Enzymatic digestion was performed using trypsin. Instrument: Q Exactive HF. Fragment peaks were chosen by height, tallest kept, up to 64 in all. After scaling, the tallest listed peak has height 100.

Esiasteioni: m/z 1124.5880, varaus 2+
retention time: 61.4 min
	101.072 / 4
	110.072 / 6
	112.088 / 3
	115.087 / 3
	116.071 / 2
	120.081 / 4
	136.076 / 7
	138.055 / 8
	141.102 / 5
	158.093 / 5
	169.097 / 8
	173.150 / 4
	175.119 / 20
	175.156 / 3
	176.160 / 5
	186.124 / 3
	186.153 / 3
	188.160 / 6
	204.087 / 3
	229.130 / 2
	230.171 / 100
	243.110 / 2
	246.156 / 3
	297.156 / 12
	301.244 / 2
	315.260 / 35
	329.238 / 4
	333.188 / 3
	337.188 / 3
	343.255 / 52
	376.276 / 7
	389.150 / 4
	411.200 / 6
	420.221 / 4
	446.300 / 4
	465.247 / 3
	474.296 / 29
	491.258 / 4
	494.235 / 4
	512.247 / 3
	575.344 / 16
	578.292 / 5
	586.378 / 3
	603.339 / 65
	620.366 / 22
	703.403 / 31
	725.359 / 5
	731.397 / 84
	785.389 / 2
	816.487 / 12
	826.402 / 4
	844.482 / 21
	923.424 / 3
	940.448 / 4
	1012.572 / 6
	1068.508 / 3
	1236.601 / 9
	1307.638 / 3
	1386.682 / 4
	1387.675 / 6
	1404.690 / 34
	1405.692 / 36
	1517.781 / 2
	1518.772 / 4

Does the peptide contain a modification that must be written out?
Yes. Mods: a TMT 6/10/11-plex tag on the N-terminus.

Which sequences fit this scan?
(+229.16)-IMEQIPAPAQNTFSASSAR
Match probability: 0.99
Competing matches: none close

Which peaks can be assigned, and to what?
230.171: intact tag; 731.397: b4; 603.339: b3; 343.255: b1; 1405.692: y14 M+1; 315.260: a1; 1404.690: y14; 703.403: a4; 474.296: b2; 844.482: b5; 175.119: y1; 575.344: a3; 297.156: internal PAQ; 816.487: a5; 1236.601: y12; 169.097: internal PA; 1387.675: y14-NH3; 411.200: internal PAQN; 1012.572: b7; 141.102: internal PA-CO; 725.359: y7; 158.093: y1-NH3; 578.292: y6; 101.072: imm. Q; 389.150: internal MEQ; 420.221: y4; 446.300: a2; 1518.772: y15 M+1; 491.258: y5; 120.081: imm. F; 826.402: y8; 1386.682: y14-H2O; 940.448: y9; 112.088: imm. R-NH3; 465.247: internal PAPAQ; 333.188: y3; 512.247: internal PAQNT; 923.424: y9-NH3; 337.188: internal PAPA; 246.156: y2; 1307.638: y13; 1068.508: y10; 243.110: internal QN; 1517.781: y15; 229.130: y2-NH3